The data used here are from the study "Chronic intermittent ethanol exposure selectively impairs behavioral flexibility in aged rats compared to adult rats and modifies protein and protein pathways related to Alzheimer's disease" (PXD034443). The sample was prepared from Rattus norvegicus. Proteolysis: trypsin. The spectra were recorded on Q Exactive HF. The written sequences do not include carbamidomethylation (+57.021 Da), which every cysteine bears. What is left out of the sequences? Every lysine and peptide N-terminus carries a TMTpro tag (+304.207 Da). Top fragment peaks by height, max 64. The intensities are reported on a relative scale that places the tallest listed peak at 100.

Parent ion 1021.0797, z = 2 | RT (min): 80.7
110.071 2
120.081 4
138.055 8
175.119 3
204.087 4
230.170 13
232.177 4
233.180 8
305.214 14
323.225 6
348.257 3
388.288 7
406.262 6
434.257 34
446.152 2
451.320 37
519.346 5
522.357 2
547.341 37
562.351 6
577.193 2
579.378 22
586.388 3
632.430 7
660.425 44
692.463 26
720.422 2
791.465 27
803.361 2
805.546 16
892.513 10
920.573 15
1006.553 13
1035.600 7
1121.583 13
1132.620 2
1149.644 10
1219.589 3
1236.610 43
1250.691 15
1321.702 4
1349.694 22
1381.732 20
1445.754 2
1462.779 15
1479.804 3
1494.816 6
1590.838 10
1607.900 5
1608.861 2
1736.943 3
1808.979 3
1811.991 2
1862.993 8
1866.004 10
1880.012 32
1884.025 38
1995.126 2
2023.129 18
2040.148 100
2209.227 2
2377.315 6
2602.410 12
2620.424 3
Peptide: ELIMTNDDILQK
Certainty: confident
Runners-up: n/a
Chemical formula: C77[13C]14H155N17[15N]4O28S
Calculated mass: 2040.1422 Da
Share of listed intensity explained: 61%
Backbone bonds with an ion: 11 of 11
Neutral mass: 2040.145 Da
Order not shown by the fragments: none
Matched peaks: 451.320 is y1, 579.378 is y2, 692.463 is y3, 805.546 is y4, 920.573 is y5, 1035.600 is y6, 1149.644 is y7, 1250.691 is y8, 1381.732 is y9, 1494.816 is y10, 1607.900 is y11, 434.257 is b1, 547.341 is b2, 660.425 is b3, 791.465 is b4, 892.513 is b5, 1006.553 is b6, 1121.583 is b7, 1236.610 is b8, 1349.694 is b9, 1462.779 is b10, 1590.838 is b11, 562.351 is y2-NH3, 1132.620 is y7-NH3, 1219.589 is b8-NH3, 1445.754 is b10-NH3, 406.262 is a1, 519.346 is a2, 632.430 is a3, 1321.702 is a9, 446.152 is TNDD internal, 305.214 is tag ion